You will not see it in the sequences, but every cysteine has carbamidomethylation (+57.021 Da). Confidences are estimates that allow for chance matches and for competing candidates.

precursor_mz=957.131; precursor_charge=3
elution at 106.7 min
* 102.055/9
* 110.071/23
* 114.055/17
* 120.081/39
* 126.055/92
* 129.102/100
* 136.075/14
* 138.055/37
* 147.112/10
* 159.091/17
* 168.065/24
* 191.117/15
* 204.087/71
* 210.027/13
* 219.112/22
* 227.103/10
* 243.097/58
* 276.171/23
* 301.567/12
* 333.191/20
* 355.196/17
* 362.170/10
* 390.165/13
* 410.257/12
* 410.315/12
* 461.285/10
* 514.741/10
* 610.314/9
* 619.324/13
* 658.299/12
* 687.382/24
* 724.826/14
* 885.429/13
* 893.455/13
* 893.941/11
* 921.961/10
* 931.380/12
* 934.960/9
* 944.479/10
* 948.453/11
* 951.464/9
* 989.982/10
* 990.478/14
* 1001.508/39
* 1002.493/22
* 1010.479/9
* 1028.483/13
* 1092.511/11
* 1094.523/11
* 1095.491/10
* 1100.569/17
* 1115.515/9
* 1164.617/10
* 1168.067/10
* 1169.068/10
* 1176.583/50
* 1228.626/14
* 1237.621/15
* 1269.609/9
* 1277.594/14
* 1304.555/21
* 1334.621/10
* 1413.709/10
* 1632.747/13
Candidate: [Acetyl]-AEFQPFEHFGTDAIHVGQEPEKWK (strong)
Mods: acetylation on the N-terminus
Molecular formula: C133H185N33O39
Theoretical neutral mass: 2868.3507 Da
Intensity explained: 47%
Backbone bonds with an ion: 13 of 23
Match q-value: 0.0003
Protein match: cystathionine gamma-lyase (DPMN_174791, A0A9D4E7T7)
Residues: 2-25
Observed mass: 2868.371 Da
Order not fixed by the main ion series: P5-E7, H8-I14, Q18-E19, P20-E21
Fragment annotation:
immonium E	102.06
immonium H	110.07
b(1)	114.06
immonium F	120.08
y(1)-H2O	129.10
y(1)	147.11
immonium W	159.09
b(2)	243.10
y(2)	333.19
internal-PEK	355.20
a(3)	362.17
b(3)	390.17
y(3)	461.29
y(10)-H2O++	610.31
y(10)++	619.32
b(11)-H2O++	658.30
y(5)	687.38
y(7)	944.48
y(17)++	989.98
y(17)++ M+1	990.48
y(8)	1001.51
y(9)	1100.57
y(20)-NH3++	1168.07
y(20)++	1176.58
y(10)	1237.62
b(14)	1632.75

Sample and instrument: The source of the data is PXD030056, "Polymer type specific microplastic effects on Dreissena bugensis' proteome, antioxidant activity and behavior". Source species: Dreissena rostriformis bugensis. The sample: material: digestive gland. The enzyme used for digestion was trypsin. The experiment used Q Exactive HF-X as its mass spectrometer.